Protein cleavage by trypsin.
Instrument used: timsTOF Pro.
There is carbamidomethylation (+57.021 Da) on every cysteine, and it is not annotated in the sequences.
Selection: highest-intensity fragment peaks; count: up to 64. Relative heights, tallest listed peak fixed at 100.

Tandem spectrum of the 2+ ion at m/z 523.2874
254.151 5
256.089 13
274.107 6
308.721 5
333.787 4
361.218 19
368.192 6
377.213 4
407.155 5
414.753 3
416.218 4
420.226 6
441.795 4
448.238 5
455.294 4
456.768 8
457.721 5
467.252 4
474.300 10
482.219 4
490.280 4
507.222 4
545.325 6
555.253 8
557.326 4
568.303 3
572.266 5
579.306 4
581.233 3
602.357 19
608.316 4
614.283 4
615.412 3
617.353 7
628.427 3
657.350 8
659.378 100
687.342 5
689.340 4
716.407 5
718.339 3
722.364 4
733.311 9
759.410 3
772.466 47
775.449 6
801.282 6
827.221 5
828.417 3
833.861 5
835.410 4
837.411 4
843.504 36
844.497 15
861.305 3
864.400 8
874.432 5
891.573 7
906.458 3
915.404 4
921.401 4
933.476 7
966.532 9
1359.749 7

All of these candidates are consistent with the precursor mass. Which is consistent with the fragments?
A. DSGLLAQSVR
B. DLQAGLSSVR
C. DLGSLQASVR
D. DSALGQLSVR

DSALGQLSVR, candidate D. The b and y ion matches total 2 for A, 1 for B, 1 for C and 8 for D.

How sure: 0.99
Fragment ions: 256.09: b3-H2O, 274.11: b3, 361.22: y3, 456.77: y9-H2O++, 474.30: y4, 572.27: b6, 602.36: y5, 659.38: y6, 772.47: y7, 843.50: y8